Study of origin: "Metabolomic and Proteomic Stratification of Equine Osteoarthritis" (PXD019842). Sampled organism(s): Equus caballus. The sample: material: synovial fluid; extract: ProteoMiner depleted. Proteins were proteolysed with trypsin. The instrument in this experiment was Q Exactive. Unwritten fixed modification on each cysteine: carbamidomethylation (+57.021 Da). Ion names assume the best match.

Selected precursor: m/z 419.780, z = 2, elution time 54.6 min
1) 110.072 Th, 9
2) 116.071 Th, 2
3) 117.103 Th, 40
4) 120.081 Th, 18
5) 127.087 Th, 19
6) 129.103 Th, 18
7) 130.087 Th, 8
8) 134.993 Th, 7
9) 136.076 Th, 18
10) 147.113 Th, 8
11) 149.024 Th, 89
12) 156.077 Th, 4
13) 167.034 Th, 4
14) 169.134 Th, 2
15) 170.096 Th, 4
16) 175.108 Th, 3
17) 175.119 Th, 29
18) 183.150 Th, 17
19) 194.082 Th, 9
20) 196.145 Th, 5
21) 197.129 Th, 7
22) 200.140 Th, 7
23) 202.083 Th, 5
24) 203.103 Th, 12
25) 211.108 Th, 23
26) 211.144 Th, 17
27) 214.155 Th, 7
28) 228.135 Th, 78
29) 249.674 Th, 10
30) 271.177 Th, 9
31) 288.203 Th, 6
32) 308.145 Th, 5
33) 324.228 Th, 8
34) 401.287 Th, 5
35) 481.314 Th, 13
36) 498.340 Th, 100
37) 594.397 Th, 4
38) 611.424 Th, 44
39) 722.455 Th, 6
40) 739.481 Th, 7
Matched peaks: 175.119 is y1, 183.150 is internal IP-CO, 200.140 is a2, 211.108 is b2-NH3, 211.144 is internal IP, 228.135 is b2, 249.674 is y4 2+, 271.177 is y2-NH3, 288.203 is y2, 324.228 is internal IPI, 401.287 is y3, 481.314 is y4-NH3, 498.340 is y4, 594.397 is y5-NH3, 611.424 is y5, 722.455 is y6-NH3, 739.481 is y6
Plausible peptides:
1. VQIPILR	secure, 99%
Modified residues: none | Explained intensity: 56% | Backbone bonds with an ion: 6 of 6 | Measured neutral mass: 837.545 Da